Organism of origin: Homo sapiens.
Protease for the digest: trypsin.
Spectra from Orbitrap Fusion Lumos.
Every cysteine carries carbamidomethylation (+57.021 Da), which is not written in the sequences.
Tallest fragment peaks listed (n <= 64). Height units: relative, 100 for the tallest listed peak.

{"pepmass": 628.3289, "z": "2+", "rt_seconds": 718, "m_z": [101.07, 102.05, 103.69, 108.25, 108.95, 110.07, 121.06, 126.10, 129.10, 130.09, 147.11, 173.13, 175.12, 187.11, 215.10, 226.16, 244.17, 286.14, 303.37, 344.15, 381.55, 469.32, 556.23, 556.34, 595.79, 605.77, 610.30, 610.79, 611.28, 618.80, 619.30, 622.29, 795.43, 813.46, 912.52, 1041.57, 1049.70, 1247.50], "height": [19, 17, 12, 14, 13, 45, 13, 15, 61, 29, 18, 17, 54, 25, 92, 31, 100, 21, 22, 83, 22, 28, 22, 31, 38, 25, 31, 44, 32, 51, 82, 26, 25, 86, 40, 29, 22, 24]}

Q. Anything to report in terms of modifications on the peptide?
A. No, none.

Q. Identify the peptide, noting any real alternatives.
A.
- VDEVEQSPKPK [99%]

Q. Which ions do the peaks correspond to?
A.
  147.11 y1
  244.17 y2
  469.32 y4
  556.34 y5
  813.46 y7
  912.52 y8
  1041.57 y9
  215.10 b2
  344.15 b3
  129.10 y1-18
  130.09 y1-17
  226.16 y2-18
  795.43 y7-18
  187.11 a2
  101.07 imm(Q)
  102.05 imm(E)